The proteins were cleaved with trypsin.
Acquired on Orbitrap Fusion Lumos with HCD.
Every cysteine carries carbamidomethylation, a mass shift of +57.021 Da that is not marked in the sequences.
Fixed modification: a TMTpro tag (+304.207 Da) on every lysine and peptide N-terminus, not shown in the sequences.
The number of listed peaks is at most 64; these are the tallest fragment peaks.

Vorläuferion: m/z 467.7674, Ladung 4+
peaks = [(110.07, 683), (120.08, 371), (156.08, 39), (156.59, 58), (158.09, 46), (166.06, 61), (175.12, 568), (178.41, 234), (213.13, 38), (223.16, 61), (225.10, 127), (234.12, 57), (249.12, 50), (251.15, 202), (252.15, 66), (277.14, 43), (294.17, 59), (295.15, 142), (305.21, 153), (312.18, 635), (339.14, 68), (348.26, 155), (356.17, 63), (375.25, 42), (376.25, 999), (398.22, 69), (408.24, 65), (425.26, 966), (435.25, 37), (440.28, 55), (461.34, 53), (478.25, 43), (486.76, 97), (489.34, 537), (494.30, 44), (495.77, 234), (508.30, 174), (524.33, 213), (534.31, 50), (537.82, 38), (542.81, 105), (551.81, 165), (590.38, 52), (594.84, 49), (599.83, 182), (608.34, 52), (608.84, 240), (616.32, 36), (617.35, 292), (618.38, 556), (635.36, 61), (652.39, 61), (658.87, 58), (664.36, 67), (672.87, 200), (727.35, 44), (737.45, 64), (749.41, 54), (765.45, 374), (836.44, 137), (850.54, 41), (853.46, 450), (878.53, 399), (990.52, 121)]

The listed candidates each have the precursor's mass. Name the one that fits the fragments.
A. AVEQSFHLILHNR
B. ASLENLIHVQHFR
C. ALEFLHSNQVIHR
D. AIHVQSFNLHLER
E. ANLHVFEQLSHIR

Answer: C
Matched b and y ion counts: 4 for A, 2 for B, 19 for C, 3 for D and 4 for E.

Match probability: 99%
Matched peaks: b1+ = 376.25, y3+ = 425.26, imm(H) = 110.07, y2+ = 312.18, y1+ = 175.12, b3+ = 618.38, b2+ = 489.34, y7+ = 853.46, b5+ = 878.53, b4+ = 765.45, imm(F) = 120.08, b8++ = 608.84, y8++ = 495.77, y4+ = 524.33, int(LH) = 251.15, b9++ = 672.87, b8-H2O++ = 599.83, b6++ = 508.30, b7++ = 551.81, a1+ = 348.26, whole tag = 305.21, y2-NH3+ = 295.15, y7-NH3+ = 836.44, int(HS) = 225.10, y8+ = 990.52, b7-H2O++ = 542.81, y8-H2O++ = 486.76, int(FLH) = 398.22, int(HSN) = 339.14, b9-NH3++ = 664.36, y3-NH3+ = 408.24, a4+ = 737.45, int(LH-CO) = 223.16, y5-NH3+ = 635.36, y5+ = 652.39, y2-H2O+ = 294.17, y2++ = 156.59, y6-NH3+ = 749.41, a2+ = 461.34, a3+ = 590.38, y1-NH3+ = 158.09, a5+ = 850.54, y3++ = 213.13